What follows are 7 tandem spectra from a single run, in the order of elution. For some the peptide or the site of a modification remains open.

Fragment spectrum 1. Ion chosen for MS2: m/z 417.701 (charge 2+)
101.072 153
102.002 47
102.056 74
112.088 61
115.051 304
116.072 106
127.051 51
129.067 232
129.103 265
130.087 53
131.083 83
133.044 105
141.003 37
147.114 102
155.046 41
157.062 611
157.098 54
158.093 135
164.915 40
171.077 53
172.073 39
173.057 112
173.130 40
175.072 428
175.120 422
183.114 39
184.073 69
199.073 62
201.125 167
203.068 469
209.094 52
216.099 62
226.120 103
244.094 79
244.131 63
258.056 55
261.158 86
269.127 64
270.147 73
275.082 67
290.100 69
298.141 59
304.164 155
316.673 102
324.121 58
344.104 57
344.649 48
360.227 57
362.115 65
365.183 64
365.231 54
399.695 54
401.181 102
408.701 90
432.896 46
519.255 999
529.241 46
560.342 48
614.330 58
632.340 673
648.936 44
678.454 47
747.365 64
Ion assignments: 175.120: y1+, 304.164: y2+, 519.255: y4+, 632.340: y5+, 316.673: y5++, 747.365: y6+, 203.068: b2+, 158.093: y1-NH3+, 401.181: y3-NH3+, 614.330: y5-H2O+, 365.183: y6-H2O++, 298.141: b3-H2O+, 175.072: a2+, 408.701: precursor-H2O++, 216.099: internal-TN, 244.094: internal-NE, 102.056: immonium E, 112.088: immonium R-NH3
Candidate: SDLTNER - 0.80
Observed mass: 833.387 Da

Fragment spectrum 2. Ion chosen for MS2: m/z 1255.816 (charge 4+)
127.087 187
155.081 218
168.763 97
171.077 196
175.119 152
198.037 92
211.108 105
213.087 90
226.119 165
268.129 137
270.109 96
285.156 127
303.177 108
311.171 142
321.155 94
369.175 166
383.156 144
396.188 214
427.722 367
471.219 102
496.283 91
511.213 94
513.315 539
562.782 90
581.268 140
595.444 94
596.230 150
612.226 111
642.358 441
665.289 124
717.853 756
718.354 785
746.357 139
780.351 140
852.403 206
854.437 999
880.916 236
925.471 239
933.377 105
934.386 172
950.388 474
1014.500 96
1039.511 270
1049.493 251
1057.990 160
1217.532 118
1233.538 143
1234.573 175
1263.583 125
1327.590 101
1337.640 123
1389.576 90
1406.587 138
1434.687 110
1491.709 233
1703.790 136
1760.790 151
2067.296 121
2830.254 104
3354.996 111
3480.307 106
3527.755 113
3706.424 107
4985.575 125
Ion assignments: nothing assigned
Candidate: not identified
Observed mass: 5019.235 Da

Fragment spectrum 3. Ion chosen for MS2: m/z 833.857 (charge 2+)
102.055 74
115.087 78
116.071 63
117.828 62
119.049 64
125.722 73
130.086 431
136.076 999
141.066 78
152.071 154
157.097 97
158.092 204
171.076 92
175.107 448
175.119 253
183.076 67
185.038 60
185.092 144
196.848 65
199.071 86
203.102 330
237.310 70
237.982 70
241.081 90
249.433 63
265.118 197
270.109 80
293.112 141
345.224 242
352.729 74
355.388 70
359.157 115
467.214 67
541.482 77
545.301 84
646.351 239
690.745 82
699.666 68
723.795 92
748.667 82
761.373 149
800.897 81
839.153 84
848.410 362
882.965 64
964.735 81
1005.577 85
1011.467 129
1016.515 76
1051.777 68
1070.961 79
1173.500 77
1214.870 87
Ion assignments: nothing assigned
Candidate: no confident match
Observed mass: 1665.699 Da

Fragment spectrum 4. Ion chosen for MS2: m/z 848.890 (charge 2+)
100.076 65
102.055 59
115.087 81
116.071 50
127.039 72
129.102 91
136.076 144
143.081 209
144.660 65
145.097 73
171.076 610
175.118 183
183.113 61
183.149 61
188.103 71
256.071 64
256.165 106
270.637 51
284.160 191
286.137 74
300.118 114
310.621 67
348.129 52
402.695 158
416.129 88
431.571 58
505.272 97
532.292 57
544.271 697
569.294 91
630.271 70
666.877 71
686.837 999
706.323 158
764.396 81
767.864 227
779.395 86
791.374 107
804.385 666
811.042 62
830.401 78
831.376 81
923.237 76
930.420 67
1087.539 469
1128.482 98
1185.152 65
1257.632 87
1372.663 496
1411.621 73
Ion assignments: nothing assigned
Candidate: unidentified
Observed mass: 1695.765 Da

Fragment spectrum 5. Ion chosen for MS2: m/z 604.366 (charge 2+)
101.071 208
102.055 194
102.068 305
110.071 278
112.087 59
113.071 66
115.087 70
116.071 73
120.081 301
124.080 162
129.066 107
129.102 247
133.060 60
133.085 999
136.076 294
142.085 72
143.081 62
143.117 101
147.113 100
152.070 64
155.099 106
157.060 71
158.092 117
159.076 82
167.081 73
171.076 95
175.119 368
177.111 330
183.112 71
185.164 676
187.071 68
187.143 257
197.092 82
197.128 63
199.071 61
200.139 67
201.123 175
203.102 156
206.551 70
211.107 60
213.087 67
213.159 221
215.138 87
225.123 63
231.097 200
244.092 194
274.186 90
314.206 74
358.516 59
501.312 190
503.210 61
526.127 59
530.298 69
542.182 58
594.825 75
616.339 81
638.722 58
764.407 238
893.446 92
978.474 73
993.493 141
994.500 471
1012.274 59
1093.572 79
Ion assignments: nothing assigned
Candidate: no reliable match
Observed mass: 1206.717 Da

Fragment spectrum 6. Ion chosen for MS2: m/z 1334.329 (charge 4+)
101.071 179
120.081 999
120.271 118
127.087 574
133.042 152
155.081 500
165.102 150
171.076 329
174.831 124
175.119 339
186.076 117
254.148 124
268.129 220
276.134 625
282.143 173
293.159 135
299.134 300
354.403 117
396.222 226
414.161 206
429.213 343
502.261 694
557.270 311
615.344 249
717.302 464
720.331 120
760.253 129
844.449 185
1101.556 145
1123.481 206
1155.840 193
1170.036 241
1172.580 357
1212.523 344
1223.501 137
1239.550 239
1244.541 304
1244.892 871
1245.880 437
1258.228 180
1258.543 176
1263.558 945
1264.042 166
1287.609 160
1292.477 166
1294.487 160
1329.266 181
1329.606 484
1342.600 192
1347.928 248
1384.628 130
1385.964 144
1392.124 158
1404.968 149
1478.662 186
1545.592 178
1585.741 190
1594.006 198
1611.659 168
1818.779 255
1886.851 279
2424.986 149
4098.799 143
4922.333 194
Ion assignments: nothing assigned
Candidate: unknown
Observed mass: 5333.287 Da

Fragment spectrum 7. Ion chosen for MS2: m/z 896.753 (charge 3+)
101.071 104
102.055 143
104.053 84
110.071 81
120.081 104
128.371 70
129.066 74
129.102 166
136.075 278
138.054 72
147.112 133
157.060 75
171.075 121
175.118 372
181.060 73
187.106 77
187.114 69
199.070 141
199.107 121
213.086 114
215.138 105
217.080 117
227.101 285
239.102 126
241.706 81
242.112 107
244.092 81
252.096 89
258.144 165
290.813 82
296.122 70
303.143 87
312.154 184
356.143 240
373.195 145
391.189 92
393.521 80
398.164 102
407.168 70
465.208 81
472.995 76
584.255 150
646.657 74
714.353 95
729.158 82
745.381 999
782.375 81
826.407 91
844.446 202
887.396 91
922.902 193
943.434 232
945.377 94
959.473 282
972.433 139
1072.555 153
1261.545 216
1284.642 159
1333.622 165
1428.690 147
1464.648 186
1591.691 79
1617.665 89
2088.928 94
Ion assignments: nothing assigned
Candidate: unknown
Observed mass: 2687.237 Da

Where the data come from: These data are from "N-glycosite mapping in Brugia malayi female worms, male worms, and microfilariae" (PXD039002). The biological material was derived from Brugia malayi. Proteolysis: trypsin. Instrument | Q Exactive.